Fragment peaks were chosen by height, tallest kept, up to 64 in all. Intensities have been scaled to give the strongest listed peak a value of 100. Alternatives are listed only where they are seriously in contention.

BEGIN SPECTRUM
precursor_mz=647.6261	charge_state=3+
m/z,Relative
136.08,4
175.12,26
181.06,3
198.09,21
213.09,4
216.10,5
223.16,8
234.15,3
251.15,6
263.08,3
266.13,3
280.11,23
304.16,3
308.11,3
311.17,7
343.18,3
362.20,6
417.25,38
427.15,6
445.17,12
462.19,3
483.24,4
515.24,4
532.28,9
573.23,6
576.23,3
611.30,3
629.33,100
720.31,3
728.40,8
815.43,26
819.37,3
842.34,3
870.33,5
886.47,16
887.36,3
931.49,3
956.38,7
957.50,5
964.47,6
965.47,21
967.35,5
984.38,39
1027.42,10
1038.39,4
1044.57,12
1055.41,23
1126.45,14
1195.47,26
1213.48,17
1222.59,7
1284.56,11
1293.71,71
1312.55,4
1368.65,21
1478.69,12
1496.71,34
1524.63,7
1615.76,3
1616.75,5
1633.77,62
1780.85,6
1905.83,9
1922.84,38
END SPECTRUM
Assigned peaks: nothing assigned
Top hit: unknown
Neutral mass: 1939.856 Da

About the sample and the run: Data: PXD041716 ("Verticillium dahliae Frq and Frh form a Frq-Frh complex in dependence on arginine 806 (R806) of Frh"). The biological material was derived from Verticillium dahliae JR2. Recorded for this sample: strain: JR2; material: mycelium; medium: simulated xylem medium; time: 2 days; extract: GFP pull-down eluate. The peptides come from proteins digested with trypsin. MS/MS acquired on Q Exactive HF. Fragment peaks have been charge-reduced to 1+ wherever their charge could be determined.